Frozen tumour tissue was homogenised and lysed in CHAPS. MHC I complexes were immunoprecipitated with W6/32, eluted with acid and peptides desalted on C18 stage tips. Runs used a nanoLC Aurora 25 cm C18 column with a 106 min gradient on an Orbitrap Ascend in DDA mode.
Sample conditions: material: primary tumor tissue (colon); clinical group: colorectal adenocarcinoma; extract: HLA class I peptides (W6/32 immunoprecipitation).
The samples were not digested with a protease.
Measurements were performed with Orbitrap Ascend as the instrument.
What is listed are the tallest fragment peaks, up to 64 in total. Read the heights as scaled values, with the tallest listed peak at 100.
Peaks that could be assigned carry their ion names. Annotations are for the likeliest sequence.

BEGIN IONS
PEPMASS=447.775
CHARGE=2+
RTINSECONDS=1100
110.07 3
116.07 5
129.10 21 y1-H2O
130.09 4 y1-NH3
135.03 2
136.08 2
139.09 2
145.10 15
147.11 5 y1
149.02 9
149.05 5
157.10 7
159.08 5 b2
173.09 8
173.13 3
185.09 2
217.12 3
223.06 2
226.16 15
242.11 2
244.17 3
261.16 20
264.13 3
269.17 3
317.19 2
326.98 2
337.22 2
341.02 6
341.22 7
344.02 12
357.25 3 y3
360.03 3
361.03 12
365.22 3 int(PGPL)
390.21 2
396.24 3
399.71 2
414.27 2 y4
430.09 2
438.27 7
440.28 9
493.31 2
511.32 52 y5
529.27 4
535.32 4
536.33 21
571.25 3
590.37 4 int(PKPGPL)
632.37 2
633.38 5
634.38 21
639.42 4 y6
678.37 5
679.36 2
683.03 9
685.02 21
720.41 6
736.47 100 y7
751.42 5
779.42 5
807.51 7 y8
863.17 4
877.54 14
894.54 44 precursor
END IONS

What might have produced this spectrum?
{"SAPKPGPLK": "almost certain"}

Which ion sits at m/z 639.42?
Ion: y6. m/z: 639.42. Corresponds to the last 6 residues (KPGPLK), charge 1+.

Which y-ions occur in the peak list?
y1, y3, y4, y5, y6, y7 and y8.